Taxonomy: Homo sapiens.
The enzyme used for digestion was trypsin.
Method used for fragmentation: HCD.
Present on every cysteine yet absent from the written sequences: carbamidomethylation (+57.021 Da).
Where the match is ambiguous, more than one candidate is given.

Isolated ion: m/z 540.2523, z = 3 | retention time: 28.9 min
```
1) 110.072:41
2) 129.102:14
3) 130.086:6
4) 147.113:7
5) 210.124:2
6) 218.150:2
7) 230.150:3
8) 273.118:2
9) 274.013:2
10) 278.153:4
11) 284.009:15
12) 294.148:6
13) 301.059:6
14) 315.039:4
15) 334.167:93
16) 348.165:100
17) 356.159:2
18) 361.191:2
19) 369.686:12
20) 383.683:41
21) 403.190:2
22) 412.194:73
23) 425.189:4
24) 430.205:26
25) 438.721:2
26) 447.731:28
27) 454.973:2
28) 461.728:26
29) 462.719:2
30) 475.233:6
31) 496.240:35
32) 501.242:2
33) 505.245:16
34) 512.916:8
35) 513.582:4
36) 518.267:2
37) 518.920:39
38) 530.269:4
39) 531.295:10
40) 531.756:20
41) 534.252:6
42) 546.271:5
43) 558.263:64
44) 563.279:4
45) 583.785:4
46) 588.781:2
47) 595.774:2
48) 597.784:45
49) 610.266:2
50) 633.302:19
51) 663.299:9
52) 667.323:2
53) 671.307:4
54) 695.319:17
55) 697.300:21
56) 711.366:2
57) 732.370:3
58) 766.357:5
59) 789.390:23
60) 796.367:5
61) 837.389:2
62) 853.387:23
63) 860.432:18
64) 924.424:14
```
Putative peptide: SRADAGHAGVSANMM(+15.99)K
Confidence in the match: tentative
Competing matches: SRADAGHAGVSANM(+15.99)MK - tentative
The doubt is over which residue is modified.
Source protein: Spindlin-1 (SPIN1, Q9Y657); Position in protein: 13-28; Species: Homo sapiens
Identified fragments, assuming the first: 110.072 [immonium H], 129.102 [y1-H2O], 130.086 [y1-NH3], 147.113 [y1], 230.150 [y2-CH4SO], 273.118 [int. SAN], 294.148 [y2], 348.165 [b7++], 361.191 [y3-CH4SO], 383.683 [b8++], 403.190 [b9-H2O++], 412.194 [b9++], 425.189 [y3], 430.205 [b4], 461.728 [b10++], 462.719 [y9++], 475.233 [y4-CH4SO], 496.240 [b11-H2O++], 501.242 [b5], 505.245 [b11++], 518.920 [precursor-CH4SO+++], 530.269 [a6], 531.756 [b12-H2O++], 534.252 [precursor-H2O+++], 546.271 [y5-CH4SO], 558.263 [b6], 588.781 [b13-H2O++], 597.784 [b13++], 610.266 [y5], 633.302 [y6-CH4SO], 663.299 [b14++], 667.323 [a7], 695.319 [b7], 697.300 [y6], 732.370 [y7-CH4SO], 766.357 [b8], 789.390 [y8-CH4SO], 796.367 [y7], 853.387 [y8], 860.432 [y9-CH4SO], 924.424 [y9]